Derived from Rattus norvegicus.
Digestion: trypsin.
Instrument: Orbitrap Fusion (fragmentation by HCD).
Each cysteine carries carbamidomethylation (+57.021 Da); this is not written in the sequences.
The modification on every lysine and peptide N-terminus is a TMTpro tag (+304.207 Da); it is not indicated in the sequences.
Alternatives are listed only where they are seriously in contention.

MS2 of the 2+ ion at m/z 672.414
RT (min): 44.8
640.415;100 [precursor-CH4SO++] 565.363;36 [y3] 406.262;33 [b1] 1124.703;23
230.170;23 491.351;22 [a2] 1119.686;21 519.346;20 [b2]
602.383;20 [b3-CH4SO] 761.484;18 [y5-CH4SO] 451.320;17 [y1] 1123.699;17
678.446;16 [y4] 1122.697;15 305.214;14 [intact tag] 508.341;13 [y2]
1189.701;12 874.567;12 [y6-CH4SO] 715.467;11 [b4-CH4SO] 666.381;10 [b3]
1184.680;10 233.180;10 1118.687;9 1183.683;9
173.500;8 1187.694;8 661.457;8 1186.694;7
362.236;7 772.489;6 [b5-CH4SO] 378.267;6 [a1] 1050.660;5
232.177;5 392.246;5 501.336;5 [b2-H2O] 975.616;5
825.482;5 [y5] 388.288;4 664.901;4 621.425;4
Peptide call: TIM(ox)IGGK 90%; or TLM(ox)LGGK 10%
The sequence fits with Ile and with Leu.
Mods: oxidation on M3
Chemical formula: C47[13C]14H108N10[15N]4O16S
Share of listed intensity explained: 62%
Cleavages seen: 6 of 6
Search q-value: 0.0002
Order taken from the database: none